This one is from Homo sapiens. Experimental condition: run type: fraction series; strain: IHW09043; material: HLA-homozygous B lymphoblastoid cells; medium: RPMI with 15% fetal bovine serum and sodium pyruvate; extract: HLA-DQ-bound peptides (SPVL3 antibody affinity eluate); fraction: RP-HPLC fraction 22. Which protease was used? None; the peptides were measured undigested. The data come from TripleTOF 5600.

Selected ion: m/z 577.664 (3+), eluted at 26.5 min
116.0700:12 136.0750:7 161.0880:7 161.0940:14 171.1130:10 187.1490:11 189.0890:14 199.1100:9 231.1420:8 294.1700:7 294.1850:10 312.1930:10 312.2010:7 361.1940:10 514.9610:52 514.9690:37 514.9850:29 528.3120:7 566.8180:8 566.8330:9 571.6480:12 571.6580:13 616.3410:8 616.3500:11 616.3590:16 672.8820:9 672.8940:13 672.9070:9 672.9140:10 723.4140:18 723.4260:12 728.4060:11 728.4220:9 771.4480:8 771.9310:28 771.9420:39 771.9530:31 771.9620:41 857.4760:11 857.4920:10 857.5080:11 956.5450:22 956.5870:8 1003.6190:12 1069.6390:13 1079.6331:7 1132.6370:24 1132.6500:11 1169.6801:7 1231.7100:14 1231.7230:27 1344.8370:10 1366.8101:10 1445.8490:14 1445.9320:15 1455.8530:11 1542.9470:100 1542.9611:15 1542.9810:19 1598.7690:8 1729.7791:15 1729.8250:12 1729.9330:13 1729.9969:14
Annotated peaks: {"231.1420": "y5^2", "1132.6370": "y11", "566.8180": "y11^2", "1231.7100": "y12", "616.3500": "y12^2", "672.8940": "y13^2", "1445.8490": "y14", "723.4140": "y14^2", "771.9420": "y15^2", "514.9690": "y15^3", "189.0890": "b2", "728.4060": "b14^2", "161.0940": "a2", "571.6580": "parent-H2O^3"}
Likeliest peptide: STPTLVEVSRSLGKVGT (fairly confident)
Modifications: none | Formula: C74H131N21O26 | Matched intensity: 24% | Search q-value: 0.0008 | Organism: Bos taurus | Observed mass: 1729.970 Da | Stretches of unproven order: S1-T2, E7-L12, G13-K14, V15-T17